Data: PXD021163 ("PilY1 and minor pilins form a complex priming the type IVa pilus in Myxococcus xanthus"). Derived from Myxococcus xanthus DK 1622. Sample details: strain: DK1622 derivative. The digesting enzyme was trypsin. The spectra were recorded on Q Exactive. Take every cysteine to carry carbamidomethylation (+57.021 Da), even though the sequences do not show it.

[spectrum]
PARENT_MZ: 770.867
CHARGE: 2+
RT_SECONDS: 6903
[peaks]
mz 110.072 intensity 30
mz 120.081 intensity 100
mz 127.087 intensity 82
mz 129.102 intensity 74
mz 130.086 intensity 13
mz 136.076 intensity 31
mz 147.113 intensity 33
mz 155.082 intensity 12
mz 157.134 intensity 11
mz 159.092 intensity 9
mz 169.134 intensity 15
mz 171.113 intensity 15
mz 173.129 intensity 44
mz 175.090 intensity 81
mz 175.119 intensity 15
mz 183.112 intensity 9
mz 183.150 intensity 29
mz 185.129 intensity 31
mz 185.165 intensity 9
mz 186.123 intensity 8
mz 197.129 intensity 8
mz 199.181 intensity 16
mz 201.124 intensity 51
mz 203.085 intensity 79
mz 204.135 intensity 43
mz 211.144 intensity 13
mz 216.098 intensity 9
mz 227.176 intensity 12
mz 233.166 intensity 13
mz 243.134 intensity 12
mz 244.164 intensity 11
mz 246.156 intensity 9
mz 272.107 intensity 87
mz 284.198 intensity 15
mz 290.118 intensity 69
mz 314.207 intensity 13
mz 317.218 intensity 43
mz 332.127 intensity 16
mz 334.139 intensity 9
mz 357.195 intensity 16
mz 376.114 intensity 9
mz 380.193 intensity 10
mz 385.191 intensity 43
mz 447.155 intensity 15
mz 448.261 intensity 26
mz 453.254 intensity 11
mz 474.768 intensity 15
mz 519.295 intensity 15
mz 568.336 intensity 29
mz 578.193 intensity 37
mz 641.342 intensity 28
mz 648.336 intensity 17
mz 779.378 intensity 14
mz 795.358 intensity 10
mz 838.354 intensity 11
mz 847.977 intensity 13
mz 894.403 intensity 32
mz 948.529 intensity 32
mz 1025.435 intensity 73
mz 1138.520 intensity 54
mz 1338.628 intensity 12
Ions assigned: y1-H2O at 129.102, y1-NH3 at 130.086, y1 at 147.113, int(IG) at 171.113, int(SL-CO) at 173.129, a2 at 175.090, int(SL-H2O) at 183.112, y2-H2O at 186.123, int(LL-CO) at 199.181, int(SL) at 201.124, b2 at 203.085, y2 at 204.135, int(LL) at 227.176, b3-H2O at 272.107, b3 at 290.118, int(SLL) at 314.207, y3 at 317.218, int(MEA) at 332.127, int(DME) at 376.114, b4-H2O at 385.191, int(DMEA) at 447.155, y4 at 448.261, y5 at 519.295, y6 at 648.336, y7 at 779.378, y8 at 894.403, y9 at 1025.435, y10 at 1138.520, y12 at 1338.628
Best match: AMSLLMDMEAMIGK, probability 99%
Modifications: none; Calculated mass: 1539.7169 Da; Bonds covered: 12 of 13; Protein: Polyketide cyclase (MXAN_6187, Q1CZ55); Organism: Myxococcus xanthus; Precursor neutral mass: 1539.719 Da; Order not shown by the fragments: A1-M2